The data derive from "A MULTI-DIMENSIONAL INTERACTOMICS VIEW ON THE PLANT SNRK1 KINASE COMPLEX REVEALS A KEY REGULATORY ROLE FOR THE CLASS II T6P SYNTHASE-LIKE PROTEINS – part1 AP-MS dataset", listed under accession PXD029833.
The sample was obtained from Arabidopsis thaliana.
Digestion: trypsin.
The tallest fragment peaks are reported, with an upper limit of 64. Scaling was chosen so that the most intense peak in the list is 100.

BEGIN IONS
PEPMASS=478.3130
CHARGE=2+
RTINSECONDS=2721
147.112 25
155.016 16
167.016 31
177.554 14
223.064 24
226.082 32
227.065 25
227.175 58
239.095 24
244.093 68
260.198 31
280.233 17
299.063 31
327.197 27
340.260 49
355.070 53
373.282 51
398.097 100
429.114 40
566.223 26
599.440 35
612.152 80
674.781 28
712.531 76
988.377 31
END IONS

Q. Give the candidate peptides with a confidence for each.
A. DQLLILLK
Chance of being right: 98%
Other contenders: none

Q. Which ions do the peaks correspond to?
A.
y(1)	147.11
b(2)-H2O	226.08
b(2)-NH3	227.07
b(2)	244.09
y(2)	260.20
int(LLI)	340.26
y(3)	373.28
y(5)	599.44
y(6)	712.53

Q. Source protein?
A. UBP1-associated protein 2B (UBA2B, O80678), residues 97 to 104; number of other genes with the same peptide: 3.

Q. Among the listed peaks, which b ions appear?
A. b2.

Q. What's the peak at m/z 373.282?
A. The annotation at m/z 373.282 is y(3), which stands for the last 3 residues (LLK), charge 1+.